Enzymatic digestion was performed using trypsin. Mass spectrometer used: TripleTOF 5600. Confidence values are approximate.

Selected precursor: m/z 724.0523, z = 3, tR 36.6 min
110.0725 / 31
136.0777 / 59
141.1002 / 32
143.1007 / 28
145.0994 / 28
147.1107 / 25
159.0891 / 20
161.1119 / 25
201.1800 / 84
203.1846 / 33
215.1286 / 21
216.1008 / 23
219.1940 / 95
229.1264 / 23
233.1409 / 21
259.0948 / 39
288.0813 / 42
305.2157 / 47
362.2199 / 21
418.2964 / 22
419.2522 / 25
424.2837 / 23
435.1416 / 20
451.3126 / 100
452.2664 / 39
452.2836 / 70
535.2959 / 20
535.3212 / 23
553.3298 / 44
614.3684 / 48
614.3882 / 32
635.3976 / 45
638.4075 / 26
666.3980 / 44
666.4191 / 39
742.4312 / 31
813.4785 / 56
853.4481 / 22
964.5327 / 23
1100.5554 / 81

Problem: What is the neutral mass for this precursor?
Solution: Taking the proton mass 1.00728 off the m/z and then multiplying by 3 gives 2169.135 Da.

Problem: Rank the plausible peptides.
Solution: (itraq8)-FTLFDGDISQQYK(itraq8)
Probability: 99%

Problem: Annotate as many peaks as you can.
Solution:
mz,ion
136.0777,imm. Y
288.0813,int. DGD
424.2837,a1
451.3126,y1
452.2836,b1
535.3212,b2-H2O
553.3298,b2
614.3882,y2
638.4075,a3
666.4191,b3
742.4312,y3
813.4785,b4
1100.5554,b7

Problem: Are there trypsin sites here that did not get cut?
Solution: There are none.

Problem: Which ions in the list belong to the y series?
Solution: y1, y2 and y3.